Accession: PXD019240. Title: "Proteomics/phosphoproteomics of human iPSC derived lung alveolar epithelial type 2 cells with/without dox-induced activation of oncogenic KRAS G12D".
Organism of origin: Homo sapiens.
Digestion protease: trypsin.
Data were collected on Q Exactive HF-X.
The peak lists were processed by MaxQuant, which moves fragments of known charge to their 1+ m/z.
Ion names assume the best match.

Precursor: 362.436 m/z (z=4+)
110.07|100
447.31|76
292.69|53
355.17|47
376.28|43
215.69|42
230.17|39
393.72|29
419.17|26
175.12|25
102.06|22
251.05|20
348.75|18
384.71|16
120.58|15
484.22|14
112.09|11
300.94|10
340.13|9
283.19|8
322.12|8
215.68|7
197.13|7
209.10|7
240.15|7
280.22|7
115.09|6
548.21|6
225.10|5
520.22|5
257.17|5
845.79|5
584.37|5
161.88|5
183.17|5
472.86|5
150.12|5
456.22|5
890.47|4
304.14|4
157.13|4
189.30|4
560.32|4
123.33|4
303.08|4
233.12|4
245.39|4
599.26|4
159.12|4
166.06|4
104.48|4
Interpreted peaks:
mz,ion
376.28,y1
447.31,y2
584.37,y3
292.69,y3^2
393.72,y5^2
304.14,b2
419.17,b3
548.21,b4
384.71,y5-18^2
240.15,b2-64
355.17,b3-64
484.22,b4-64
520.22,a4
209.10,internal-HA
322.12,internal-SDH-18
340.13,internal-SDH
102.06,imm. E
110.07,imm. H
112.09,imm. R-17
230.17,whole tag
Best match: RM(+15.99)DEISDHAK(+229.16) [99%]
Mods: oxidation on M2 and a TMT 6/10/11-plex tag on K10 | Elemental formula: C56[13C]4H100N17[15N]O21S | Calculated monoisotopic mass: 1445.7136 Da | Matched intensity: 68% | Bond coverage: 7 of 9 | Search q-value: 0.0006 | Protein: Eukaryotic translation initiation factor 5 (EIF5, P55010) | Residues: 215-224 | Neutral mass: 1445.715 Da | Stretches of unproven order: R1-M2, S6-D7